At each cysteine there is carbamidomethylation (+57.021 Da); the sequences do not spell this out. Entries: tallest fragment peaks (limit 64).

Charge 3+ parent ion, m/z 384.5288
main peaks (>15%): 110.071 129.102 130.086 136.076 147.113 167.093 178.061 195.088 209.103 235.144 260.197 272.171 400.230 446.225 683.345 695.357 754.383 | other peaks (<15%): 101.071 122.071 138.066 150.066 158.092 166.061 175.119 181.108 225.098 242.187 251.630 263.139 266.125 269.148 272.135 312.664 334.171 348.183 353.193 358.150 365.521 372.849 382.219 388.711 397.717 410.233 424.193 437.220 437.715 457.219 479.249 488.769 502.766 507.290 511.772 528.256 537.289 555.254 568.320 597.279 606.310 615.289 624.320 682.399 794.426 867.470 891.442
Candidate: GHYVASHQPR
Confidence in the match: 0.99
Formula: C50H74N18O14
Mass error: +1.2 ppm
Intensity explained: 51%
Bond coverage: 9 of 9
From protein: Sarcoplasmic reticulum histidine-rich calcium-binding protein (HRC, P23327)
Location: 388-397
Taxon: Homo sapiens
Cleavage: one end was not made by the enzyme
Order taken from the database: none
Labelled peaks: y1 175.119, y2 272.171, y3 400.230, y4 537.289, y4++ 269.148, y5 624.320, y5++ 312.664, y6 695.357, y6++ 348.183, y7 794.426, y7++ 397.717, y8++ 479.249, y9+++ 365.521, b2 195.088, b3 358.150, b4 457.219, b5 528.256, b6 615.289, y1-NH3 158.092, y3-H2O 382.219, y5-H2O 606.310, y7-H2O++ 388.711, b6-H2O 597.279, a2 167.093, internal SH 225.098, internal YV-CO 235.144, internal YV 263.139, internal HQ 266.125, internal ASHQ 424.193, imm. Q 101.071, imm. H 110.071, imm. Y 136.076

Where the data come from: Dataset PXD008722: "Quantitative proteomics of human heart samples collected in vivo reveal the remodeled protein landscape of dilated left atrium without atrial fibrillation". The material is from Homo sapiens. Enzymatic digestion was performed using trypsin. Acquired on Q Exactive with HCD.